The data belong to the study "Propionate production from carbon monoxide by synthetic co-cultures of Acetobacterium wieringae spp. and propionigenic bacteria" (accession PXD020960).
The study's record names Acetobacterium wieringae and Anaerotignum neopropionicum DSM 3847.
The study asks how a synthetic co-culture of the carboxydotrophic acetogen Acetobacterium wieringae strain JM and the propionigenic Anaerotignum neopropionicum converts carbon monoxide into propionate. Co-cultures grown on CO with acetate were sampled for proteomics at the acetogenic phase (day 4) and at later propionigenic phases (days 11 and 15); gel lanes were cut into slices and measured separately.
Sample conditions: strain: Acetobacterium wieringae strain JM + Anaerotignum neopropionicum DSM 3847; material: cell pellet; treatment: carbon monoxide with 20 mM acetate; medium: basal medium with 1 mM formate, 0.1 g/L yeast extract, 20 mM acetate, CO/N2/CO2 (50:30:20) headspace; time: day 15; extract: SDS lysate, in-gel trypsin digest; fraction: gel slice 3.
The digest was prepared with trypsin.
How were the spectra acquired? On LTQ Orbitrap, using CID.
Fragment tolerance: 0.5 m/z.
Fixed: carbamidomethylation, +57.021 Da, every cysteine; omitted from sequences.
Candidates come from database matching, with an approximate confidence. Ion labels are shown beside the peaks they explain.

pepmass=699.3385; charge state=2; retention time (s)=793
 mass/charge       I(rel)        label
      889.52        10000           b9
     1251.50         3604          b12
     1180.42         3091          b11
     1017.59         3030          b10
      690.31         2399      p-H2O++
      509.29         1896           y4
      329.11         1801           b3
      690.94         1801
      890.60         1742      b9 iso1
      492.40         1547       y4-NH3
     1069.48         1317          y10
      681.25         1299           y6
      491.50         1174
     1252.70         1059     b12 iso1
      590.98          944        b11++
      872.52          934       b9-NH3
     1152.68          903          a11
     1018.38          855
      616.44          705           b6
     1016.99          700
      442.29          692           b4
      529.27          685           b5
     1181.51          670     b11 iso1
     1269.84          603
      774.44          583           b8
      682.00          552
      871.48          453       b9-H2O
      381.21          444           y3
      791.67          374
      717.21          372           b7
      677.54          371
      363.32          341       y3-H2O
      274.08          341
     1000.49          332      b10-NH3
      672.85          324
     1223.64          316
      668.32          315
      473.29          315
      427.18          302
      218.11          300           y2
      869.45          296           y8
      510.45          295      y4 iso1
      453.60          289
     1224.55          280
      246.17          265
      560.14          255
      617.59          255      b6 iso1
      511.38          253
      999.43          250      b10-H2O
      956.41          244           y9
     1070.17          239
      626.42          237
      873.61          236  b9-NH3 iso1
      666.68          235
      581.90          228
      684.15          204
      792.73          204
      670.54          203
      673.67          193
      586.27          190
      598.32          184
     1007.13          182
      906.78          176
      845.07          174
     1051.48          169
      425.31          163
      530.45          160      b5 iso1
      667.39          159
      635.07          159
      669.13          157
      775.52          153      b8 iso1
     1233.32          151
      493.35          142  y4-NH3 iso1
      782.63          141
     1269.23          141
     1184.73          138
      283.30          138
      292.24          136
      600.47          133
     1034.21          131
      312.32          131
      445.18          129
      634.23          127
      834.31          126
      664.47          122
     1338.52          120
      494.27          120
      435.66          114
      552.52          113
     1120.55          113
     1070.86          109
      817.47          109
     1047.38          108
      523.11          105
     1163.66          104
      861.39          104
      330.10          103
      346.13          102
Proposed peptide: RGDISSTGDQYAK
Probability: 99%
PTMs: none
Elemental formula: C57H92N18O23
Error: +3.0 ppm
Share of listed intensity explained: 73%
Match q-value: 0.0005
Protein match: Orotidine 5'-phosphate decarboxylase (pyrF, A0A1F2PG73)
Protein positions: 99-111
Stretches of unproven order: R1-D3